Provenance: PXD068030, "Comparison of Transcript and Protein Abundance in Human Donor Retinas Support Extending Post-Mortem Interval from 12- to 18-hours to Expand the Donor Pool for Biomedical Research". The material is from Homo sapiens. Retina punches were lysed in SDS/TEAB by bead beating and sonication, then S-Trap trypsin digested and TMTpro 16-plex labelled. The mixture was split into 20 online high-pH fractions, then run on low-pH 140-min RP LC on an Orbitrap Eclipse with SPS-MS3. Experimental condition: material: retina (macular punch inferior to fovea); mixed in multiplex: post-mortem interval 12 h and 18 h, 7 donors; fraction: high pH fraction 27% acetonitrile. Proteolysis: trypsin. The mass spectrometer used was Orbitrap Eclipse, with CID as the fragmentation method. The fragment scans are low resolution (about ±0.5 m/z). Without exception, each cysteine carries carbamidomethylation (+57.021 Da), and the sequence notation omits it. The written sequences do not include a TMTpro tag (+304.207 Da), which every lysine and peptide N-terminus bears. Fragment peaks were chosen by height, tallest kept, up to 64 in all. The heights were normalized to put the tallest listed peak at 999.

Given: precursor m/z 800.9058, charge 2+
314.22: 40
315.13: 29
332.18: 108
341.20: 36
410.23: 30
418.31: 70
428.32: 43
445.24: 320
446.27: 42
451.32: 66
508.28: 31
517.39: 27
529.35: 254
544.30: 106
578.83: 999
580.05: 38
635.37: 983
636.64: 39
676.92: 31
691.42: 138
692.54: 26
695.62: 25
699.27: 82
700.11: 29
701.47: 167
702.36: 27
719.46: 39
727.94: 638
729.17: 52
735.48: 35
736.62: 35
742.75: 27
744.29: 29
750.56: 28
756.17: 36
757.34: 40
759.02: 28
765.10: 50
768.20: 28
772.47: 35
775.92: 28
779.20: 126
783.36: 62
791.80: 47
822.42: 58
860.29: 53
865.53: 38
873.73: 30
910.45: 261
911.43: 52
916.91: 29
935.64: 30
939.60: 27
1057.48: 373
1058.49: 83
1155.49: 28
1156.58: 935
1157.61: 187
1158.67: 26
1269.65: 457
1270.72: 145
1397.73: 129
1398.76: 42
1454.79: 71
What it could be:
1. IDDMMFVLQGQ	high, 99%
Mods: only the fixed ones; Calculated monoisotopic mass: 1599.7961 Da; Error: +0.6 ppm; Bonds covered: 8 of 10; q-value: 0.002; Organism: Homo sapiens; Neutral mass: 1599.797 Da; Specificity: one end was not made by the enzyme; Order not shown by the fragments: D2-M4
Explained peaks:
b7	1156.58
b8	1269.65
b6	1057.48
y4	445.24
b5	910.45
b7 13C	1157.61
b8 13C	1270.72
y6	691.42
b9	1397.73
b4	779.20
y3	332.18
y5	544.30
b6 13C	1058.49
b10	1454.79
b1	418.31
y7	822.42
b5 13C	911.43
b9 13C	1398.76
y4 13C	446.27
y3-H2O	314.22
y6 13C	692.54